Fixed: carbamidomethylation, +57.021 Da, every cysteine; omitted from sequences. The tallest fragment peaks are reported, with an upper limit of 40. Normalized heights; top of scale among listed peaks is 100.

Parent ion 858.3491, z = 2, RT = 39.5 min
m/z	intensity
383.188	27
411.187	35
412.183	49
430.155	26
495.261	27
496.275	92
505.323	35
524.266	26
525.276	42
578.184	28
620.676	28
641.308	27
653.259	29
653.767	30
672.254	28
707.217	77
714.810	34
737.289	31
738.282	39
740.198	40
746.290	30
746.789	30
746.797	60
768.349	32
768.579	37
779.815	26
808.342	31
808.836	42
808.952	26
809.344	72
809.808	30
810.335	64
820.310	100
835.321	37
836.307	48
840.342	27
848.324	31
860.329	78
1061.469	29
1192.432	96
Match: [-17.0265]-QIGEIDEQIECY[+79.9663]R, probability 0.99
Molecular formula: C69H107N18O29PS; Theoretical neutral mass: 1714.6910 Da; Intensity explained: 38%; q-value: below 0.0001; Protein match: Zinc finger protein 830 (ZNF830, Q96NB3); Position in protein: 304-316; Protein's organism: Homo sapiens
Fragment assignments: 578.184 = y3; 707.217 = y4; 820.310 = y5; 1192.432 = y8; 653.259 = y9^2; 746.290 = y11^2; 411.187 = b4; 524.266 = b5; 768.349 = b7; 737.289 = y11-H2O^2; 496.275 = a5; 653.767 = y9^2 13C; 746.789 = y11^2 13C

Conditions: Sampled organism(s): Homo sapiens. Sample details: strain: HEK293T; material: cell lysate; extract: TiO2 phosphopeptide enrichment. The peptides come from proteins digested with trypsin.